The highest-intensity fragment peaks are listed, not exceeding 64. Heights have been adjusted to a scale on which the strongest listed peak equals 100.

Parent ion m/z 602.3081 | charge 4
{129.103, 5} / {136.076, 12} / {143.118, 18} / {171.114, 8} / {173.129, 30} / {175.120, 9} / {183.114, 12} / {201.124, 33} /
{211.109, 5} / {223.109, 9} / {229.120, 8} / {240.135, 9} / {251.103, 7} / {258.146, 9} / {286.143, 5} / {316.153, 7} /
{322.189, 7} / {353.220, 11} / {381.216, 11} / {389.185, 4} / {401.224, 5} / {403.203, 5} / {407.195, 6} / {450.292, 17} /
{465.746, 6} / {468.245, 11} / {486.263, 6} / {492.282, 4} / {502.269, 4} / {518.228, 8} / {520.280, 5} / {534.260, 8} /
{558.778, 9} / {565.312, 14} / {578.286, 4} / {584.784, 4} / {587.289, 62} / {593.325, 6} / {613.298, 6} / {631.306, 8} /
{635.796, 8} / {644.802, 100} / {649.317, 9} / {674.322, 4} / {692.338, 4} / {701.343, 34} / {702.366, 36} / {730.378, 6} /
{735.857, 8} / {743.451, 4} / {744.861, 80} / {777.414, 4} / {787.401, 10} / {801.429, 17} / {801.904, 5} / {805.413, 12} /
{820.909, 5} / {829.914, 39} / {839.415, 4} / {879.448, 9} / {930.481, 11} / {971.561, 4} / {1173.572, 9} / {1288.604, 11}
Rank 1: EVGLSYVGISLDGGEEVHDKFR, probability 0.99
PTMs: none; Precursor error: +7.1 ppm; Taxon: Nitratidesulfovibrio vulgaris; Order not fixed by the main ion series: E1-V2, L4-S5, G14-E15, D19-K20
Marked peaks: 136.08 -> immonium Y, 143.12 -> internal-GL-CO, 171.11 -> internal-GL, 175.12 -> y1, 201.12 -> a2, 211.11 -> b2-H2O, 223.11 -> internal-SY-CO, 229.12 -> b2, 251.10 -> internal-SY, 258.15 -> a3, 286.14 -> b3, 316.15 -> internal-SLD, 322.19 -> y2, 381.22 -> b4-H2O, 401.22 -> y6++, 407.20 -> internal-SYVG, 465.75 -> y7++, 468.25 -> b5-H2O, 486.26 -> b5, 558.78 -> y9++, 565.31 -> y4, 578.29 -> y10-H2O++, 587.29 -> y10++, 631.31 -> b6-H2O, 635.80 -> y11-H2O++, 644.80 -> y11++, 649.32 -> b6, 692.34 -> y12-H2O++, 701.34 -> y12++, 702.37 -> y5, 730.38 -> b7-H2O, 735.86 -> y13-H2O++, 744.86 -> y13++, 777.41 -> a8, 787.40 -> b8-H2O, 805.41 -> b8, 820.91 -> y15-H2O++, 829.91 -> y15++, 879.45 -> y16++, 930.48 -> y7, 1173.57 -> y10, 1288.60 -> y11

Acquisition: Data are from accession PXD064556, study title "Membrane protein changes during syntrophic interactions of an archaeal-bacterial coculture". The study covers Nitratidesulfovibrio vulgaris str. Hildenborough and Methanococcus maripaludis S2. The peptides result from digestion with trypsin. Acquired on Orbitrap Exploris 480 with HCD.